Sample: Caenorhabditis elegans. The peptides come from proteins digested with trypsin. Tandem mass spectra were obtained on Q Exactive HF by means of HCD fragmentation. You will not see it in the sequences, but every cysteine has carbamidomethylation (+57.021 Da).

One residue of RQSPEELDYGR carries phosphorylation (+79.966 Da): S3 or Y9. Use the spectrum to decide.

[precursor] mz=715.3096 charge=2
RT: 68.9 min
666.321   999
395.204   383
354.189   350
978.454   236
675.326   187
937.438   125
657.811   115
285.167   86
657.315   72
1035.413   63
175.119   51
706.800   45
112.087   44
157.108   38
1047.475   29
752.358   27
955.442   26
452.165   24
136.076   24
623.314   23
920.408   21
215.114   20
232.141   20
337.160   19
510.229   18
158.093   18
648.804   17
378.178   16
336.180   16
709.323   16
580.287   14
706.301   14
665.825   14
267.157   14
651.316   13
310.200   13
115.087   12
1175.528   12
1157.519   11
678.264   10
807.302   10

What is seen for y3 at 395.204, y8 at 978.454 and b8 at 1035.413 fits S3 and does not fit Y9. Result: site S3, RQS(+79.97)PEELDYGR.

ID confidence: 0.99
Peak labels:
ion	m/z
immonium R-NH3	112.087
immonium Y	136.076
y1-H2O	157.108
y1-NH3	158.093
y1	175.119
y2-NH3	215.114
y2	232.141
b2-H2O	267.157
b2	285.167
b3-H3PO4	354.189
y3-NH3	378.178
y3	395.204
b3	452.165
y4	510.229
b5-H3PO4	580.287
y5	623.314
precursor-H3PO4++	666.321
b5	678.264
precursor-H2O++	706.301
precursor-NH3++	706.800
b6-H3PO4	709.323
y6	752.358
b6	807.302
b8-H3PO4	937.438
y8	978.454
b8	1035.413
y9-H3PO4	1047.475
b10-H3PO4	1157.519
y10-H3PO4	1175.528